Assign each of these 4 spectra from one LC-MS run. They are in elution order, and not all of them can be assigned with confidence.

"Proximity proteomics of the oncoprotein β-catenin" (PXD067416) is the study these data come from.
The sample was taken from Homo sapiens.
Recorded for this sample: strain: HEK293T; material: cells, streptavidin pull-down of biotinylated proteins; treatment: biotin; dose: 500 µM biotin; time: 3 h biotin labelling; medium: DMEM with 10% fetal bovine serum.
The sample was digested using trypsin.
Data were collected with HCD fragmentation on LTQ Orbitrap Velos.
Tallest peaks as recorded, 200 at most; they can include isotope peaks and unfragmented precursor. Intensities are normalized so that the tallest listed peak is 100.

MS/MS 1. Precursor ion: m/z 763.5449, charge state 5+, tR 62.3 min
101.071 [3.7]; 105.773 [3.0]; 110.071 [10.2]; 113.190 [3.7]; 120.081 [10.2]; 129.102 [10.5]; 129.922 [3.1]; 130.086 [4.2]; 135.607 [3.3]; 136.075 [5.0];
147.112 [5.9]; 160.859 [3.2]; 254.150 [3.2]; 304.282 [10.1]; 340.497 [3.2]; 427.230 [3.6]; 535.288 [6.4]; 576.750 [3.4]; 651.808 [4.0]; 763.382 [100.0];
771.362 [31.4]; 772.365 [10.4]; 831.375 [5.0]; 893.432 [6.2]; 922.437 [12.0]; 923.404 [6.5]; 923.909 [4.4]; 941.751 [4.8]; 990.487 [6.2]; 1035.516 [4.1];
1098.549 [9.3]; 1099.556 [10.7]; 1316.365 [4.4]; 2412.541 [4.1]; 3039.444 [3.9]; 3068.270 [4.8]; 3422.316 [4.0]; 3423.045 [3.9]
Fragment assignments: 101.07 = imm(Q); 110.07 = imm(H); 120.08 = imm(F); 129.10 = y1-H2O; 130.09 = y1-NH3; 136.08 = imm(Y); 147.11 = y1; 535.29 = y5; 651.81 = b10++; 771.36 = b6; 772.37 = b6 iso1; 893.43 = y8; 923.40 = b17++; 923.91 = b17++ iso1; 990.49 = y9
Candidate: RQEEIDYRPDGGAGDADFHYRGQMGPTEQGPYAK at M+2 - 55% / RQEEIDYRPDGGAGDADFHYRGQ(deam)MGPTEQGPYAK at M+1 - 5%
The 1 Da shift has two readings: isotope or deamidation.

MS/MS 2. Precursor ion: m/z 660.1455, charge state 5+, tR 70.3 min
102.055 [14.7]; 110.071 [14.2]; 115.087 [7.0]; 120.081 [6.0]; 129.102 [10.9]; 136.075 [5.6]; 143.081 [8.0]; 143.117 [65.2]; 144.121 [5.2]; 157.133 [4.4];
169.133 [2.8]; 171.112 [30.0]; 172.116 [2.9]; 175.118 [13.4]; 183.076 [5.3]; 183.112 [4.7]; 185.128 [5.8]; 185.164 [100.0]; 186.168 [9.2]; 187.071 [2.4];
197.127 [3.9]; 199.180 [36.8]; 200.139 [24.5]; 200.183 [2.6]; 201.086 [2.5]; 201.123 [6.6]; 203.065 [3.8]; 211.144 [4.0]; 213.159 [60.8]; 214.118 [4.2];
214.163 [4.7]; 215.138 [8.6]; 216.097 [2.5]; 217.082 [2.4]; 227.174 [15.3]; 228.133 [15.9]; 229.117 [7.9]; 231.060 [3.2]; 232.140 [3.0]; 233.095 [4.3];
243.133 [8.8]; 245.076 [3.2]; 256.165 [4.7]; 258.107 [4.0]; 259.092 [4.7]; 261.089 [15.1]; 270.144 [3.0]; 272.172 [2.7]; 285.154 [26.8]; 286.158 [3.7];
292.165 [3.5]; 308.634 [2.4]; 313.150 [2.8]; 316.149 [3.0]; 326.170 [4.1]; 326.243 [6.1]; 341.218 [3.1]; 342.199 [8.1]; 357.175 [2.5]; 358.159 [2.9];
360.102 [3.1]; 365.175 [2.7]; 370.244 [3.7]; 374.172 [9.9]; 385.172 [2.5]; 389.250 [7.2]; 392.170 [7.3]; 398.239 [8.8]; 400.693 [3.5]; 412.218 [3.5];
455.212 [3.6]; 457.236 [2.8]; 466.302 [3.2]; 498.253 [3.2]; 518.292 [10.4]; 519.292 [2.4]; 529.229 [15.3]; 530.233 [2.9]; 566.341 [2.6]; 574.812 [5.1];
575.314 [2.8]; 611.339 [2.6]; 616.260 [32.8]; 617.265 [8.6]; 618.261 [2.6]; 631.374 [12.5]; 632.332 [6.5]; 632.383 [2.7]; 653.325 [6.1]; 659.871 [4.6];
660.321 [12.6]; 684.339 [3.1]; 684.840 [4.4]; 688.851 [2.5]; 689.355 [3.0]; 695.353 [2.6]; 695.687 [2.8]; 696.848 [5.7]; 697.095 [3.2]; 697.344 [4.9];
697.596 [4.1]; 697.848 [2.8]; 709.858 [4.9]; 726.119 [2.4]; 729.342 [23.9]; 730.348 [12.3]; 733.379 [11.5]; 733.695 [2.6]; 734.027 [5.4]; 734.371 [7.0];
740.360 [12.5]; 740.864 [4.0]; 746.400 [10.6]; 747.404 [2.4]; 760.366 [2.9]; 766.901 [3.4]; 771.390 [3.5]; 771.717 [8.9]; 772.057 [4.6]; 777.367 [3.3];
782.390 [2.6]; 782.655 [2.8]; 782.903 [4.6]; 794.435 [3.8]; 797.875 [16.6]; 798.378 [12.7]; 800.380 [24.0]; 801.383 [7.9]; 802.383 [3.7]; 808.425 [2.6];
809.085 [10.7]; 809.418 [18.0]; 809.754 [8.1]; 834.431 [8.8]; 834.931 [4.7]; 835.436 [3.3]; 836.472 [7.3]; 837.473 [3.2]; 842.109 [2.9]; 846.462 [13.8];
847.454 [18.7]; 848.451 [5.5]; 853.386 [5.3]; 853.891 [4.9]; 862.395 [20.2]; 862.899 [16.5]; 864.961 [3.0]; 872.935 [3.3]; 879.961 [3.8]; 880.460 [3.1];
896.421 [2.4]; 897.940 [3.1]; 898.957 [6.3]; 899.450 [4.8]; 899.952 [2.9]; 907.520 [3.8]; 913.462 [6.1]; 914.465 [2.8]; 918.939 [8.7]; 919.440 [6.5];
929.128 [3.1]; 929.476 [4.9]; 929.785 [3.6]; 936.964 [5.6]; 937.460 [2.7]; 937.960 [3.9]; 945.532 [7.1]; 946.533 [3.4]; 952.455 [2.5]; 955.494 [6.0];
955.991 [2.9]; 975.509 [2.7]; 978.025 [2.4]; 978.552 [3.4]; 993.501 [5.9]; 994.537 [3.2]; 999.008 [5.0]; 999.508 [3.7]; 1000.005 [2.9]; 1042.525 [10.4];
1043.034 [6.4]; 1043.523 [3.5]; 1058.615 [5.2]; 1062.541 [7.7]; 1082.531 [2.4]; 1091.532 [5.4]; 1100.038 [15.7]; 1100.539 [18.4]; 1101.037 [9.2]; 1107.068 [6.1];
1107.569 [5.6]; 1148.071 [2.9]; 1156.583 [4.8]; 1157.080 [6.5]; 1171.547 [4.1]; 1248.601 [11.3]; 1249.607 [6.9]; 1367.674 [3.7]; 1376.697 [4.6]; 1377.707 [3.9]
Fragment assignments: 102.06 = imm(E); 110.07 = imm(H); 143.12 = a2; 144.12 = a2 iso1; 171.11 = b2; 172.12 = b2 iso1; 175.12 = y1; 232.14 = y2; 256.17 = int VVG; 285.15 = b3; 286.16 = b3 iso1; 308.63 = y5++; 326.17 = int EPV; 341.22 = int NIL; 358.16 = int VEE; 365.18 = y6++; 370.24 = a4; 385.17 = int TGEP; 392.17 = y3; 398.24 = b4; 400.69 = y7++; 455.21 = int EPVE; 457.24 = y8++; 529.23 = y4; 530.23 = y4 iso1; 566.34 = int PNRVV; 616.26 = y5; 617.27 = y5 iso1; 684.34 = y12++; 684.84 = y12++ iso1; 729.34 = y6; 730.35 = y6 iso1; 777.37 = y14++; 800.38 = y7; 801.38 = y7 iso1; 802.38 = y7 iso2; 896.42 = y16++; 913.46 = y8; 914.47 = y8 iso1; 929.13 = y26+++; 1171.55 = y10; 1367.67 = y12
Candidate: AVNILPNRVVGSVGQHTGEPVEELALSHC(cam)GR at M+1 - 75% / AVNILPN(deam)RVVGSVGQHTGEPVEELALSHC(cam)GR - 10%
The 1 Da shift has two readings: isotope or deamidation.
Protein match: WD repeat-containing protein 55 (WDR55, Q9H6Y2)
Location: 278-308

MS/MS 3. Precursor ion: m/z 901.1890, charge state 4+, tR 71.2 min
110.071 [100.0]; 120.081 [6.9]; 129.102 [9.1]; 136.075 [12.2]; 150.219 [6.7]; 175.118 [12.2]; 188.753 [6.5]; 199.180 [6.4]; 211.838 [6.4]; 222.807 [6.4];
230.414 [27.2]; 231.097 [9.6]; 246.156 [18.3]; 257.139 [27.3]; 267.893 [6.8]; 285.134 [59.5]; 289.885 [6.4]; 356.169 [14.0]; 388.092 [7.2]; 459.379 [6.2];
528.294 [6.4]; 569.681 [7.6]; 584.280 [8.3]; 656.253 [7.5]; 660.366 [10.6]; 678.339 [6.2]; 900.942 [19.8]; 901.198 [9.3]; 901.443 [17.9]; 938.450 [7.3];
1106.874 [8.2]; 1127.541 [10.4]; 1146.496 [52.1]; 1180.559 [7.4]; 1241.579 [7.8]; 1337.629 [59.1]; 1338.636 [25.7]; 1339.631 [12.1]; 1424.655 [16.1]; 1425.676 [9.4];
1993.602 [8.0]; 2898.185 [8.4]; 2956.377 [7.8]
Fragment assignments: 110.07 = imm(H); 120.08 = imm(F); 136.08 = imm(Y); 175.12 = y1; 246.16 = y2; 257.14 = a2; 285.13 = b2; 356.17 = b3; 584.28 = b5; 660.37 = y6; 900.94 = p++++; 901.20 = p++++ iso1; 901.44 = p++++ iso2; 938.45 = y8; 1337.63 = y12; 1338.64 = y12 iso1; 1339.63 = y12 iso2; 1424.66 = y13
Candidate: HFALDAAATVAAQRDTTVISHSPNTSYDTALEAR at M+1 - 75% / HFALDAAATVAAQ(deam)RDTTVISHSPNTSYDTALEAR - 15%
The 1 Da shift has two readings: isotope or deamidation.
Protein match: Angiomotin (AMOT, Q4VCS5)
Location: 693-726

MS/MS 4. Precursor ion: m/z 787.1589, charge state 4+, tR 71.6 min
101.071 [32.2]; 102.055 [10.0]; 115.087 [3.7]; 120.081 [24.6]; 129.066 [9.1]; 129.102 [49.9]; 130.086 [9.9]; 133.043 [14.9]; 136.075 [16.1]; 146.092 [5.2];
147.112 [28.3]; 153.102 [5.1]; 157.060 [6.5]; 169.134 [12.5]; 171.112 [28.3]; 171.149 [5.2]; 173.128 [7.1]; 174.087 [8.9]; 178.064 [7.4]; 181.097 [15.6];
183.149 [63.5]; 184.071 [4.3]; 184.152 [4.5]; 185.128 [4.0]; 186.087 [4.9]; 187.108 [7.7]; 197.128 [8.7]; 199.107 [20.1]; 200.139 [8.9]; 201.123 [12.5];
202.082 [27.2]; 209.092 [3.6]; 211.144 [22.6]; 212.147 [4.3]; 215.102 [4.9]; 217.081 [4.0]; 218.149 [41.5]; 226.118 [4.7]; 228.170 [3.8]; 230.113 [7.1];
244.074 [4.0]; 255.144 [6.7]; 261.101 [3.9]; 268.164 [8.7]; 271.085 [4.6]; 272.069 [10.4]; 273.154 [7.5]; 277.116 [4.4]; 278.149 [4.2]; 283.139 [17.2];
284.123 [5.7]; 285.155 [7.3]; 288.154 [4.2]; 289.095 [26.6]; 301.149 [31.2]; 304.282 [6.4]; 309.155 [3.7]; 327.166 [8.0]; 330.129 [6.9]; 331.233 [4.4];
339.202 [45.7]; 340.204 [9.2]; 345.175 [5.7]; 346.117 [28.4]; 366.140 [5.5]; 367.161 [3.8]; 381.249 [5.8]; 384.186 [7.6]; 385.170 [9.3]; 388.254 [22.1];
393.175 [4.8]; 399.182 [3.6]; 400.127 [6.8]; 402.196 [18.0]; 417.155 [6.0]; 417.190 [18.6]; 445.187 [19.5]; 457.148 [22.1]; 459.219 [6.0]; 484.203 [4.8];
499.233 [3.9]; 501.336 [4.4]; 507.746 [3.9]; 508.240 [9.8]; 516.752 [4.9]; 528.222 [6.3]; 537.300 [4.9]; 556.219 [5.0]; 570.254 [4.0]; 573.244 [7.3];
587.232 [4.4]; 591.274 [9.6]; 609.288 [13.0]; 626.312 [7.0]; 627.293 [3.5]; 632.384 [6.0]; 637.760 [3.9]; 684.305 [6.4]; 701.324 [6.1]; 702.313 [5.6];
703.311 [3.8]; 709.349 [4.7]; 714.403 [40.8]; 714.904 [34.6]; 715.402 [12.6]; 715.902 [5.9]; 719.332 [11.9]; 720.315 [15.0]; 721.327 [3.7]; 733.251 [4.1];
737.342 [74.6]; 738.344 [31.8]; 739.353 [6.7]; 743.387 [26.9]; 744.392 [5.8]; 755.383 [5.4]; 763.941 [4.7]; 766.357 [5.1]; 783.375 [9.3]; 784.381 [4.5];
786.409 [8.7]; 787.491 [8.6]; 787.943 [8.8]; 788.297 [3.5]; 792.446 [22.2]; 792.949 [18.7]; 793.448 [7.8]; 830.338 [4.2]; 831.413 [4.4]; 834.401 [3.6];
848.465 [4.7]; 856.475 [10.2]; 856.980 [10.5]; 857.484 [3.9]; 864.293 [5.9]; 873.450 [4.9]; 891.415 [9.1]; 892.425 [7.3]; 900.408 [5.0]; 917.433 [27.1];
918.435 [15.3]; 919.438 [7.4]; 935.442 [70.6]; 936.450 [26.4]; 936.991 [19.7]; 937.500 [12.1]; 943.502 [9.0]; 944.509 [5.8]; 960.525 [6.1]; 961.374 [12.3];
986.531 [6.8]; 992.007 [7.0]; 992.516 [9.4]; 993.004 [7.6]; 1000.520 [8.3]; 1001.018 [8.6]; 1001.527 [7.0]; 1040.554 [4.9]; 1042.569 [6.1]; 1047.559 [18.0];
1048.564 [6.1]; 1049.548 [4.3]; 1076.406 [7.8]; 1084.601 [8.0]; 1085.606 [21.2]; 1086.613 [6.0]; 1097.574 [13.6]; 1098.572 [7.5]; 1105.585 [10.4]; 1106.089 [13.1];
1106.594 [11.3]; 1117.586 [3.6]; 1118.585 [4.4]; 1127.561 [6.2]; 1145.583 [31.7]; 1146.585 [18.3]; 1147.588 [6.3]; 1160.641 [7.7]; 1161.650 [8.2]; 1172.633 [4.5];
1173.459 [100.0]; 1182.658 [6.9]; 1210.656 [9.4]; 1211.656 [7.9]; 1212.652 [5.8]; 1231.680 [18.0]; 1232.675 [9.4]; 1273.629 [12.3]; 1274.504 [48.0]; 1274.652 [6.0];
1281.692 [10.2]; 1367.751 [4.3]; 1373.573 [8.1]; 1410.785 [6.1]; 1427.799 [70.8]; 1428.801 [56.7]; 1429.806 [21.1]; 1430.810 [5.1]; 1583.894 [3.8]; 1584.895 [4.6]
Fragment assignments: 101.07 = imm(Q); 102.06 = imm(E); 129.10 = y1-H2O; 130.09 = y1-NH3; 133.04 = imm(C(cam)); 136.08 = imm(Y); 147.11 = y1; 199.11 = b2-NH3; 200.14 = y2-H2O; 201.12 = y2-NH3; 218.15 = y2; 268.16 = int PVA; 285.16 = int QGV; 327.17 = b3-H2O; 331.23 = y3; 339.20 = int PIQ; 340.20 = int PIQ iso1; 345.18 = b3; 346.12 = int C(cam)QG; 381.25 = int PVAL; 388.25 = y4; 393.18 = int YTQ; 417.16 = int QC(cam)Q; 445.19 = int C(cam)QGV; 459.22 = b8-H2O++; 499.23 = int PIQC(cam); 501.34 = y5; 507.75 = b9-H2O++; 508.24 = b4; 516.75 = b9++; 537.30 = int PTPIQ; 591.27 = b5-H2O; 609.29 = b5; 627.29 = int PIQC(cam)Q; 632.38 = y6; 709.35 = a6; 714.40 = y14++; 714.90 = y14++ iso1; 715.40 = y14++ iso2; 715.90 = y14++ iso3; 719.33 = b6-H2O; 720.32 = b6-NH3; 737.34 = b6; 738.34 = b6 iso1; 739.35 = b6 iso2; 763.94 = y15++; 792.45 = y16++; 792.95 = y16++ iso1; 793.45 = y16++ iso2; 834.40 = b7; 856.48 = y17++; 856.98 = y17++ iso1; 857.48 = y17++ iso2; 917.43 = b8-H2O; 918.44 = b8-H2O iso1; 919.44 = b8-H2O iso2; 935.44 = b8; 936.45 = b8 iso1; 943.50 = y9-NH3; 944.51 = y9-NH3 iso1; 960.53 = y9; 992.01 = y19-NH3++; 992.52 = y19-NH3++ iso1; 1000.52 = y19++; 1001.02 = y19++ iso1; 1001.53 = y19++ iso2; 1047.56 = y10; 1048.56 = y10 iso1; 1105.59 = y21++; 1106.09 = y21++ iso1; 1106.59 = y21++ iso2; 1117.59 = a10; 1118.59 = a10 iso1; 1127.56 = b10-H2O; 1145.58 = b10; 1146.59 = b10 iso1; 1147.59 = b10 iso2; 1160.64 = y11; 1161.65 = y11 iso1; 1231.68 = y12; 1232.68 = y12 iso1; 1273.63 = b11; 1410.79 = y14-NH3; 1427.80 = y14; 1428.80 = y14 iso1; 1429.81 = y14 iso2; 1430.81 = y14 iso3; 1583.89 = y16; 1584.90 = y16 iso1
Candidate: KSEYTQPTPIQC(cam)QGVPVALSGRDMIGIAK at M+1 - 99%
Molecular formula: C136H226N38O43S2
Theoretical neutral mass: 3143.6107 Da
Bonds covered: 23 of 28
Protein match: ATP-dependent RNA helicase DDX42 (DDX42, Q86XP3)
Location: 270-298